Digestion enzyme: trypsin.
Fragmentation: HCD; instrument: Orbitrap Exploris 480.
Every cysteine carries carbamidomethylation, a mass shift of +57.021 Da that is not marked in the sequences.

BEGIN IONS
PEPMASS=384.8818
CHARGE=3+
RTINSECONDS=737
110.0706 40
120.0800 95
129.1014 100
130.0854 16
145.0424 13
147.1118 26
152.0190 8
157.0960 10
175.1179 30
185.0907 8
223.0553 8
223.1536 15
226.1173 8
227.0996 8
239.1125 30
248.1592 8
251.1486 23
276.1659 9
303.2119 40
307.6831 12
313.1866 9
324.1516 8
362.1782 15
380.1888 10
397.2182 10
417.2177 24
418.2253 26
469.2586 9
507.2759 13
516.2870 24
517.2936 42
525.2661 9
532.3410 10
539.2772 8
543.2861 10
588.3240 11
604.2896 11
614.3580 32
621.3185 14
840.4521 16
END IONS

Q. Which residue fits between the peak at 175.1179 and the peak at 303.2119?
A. The separation is 128.0940, consistent with lysine (K) at residue mass 128.0950.

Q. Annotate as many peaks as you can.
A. 157.0960: b3(2+); 175.1179: y1; 303.2119: y2; 307.6831: y5(2+); 313.1866: b3; 324.1516: internal PPE; 469.2586: y8(2+); 539.2772: b5; 614.3580: y5; 840.4521: y7

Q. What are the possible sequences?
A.
- KSPPEPVDKR [99%]

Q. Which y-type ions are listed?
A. y1, y2, y5, y7 and y8.

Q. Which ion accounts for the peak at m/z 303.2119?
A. The ion y2 accounts for m/z 303.2119: the last 2 residues (KR), charge 1+.